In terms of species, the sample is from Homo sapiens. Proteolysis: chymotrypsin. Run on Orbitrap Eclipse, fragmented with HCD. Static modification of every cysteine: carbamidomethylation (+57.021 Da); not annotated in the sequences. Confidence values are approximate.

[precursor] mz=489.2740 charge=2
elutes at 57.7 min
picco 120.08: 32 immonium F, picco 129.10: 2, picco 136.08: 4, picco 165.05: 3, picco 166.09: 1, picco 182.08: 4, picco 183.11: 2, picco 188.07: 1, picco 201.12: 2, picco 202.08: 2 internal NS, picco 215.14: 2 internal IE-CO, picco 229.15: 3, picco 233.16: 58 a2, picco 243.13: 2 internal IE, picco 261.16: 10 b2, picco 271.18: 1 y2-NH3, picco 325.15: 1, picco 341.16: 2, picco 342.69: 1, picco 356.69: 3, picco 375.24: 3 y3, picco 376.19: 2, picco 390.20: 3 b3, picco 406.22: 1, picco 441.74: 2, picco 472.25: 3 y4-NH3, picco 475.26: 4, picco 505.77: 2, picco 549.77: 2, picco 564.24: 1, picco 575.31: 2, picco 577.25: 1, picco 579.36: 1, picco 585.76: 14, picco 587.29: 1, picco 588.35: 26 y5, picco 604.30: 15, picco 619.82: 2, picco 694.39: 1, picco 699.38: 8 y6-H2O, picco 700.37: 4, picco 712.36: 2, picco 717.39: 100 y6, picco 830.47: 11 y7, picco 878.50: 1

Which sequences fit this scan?
FIEVNSRL
Reliability: near certain
Also possible: none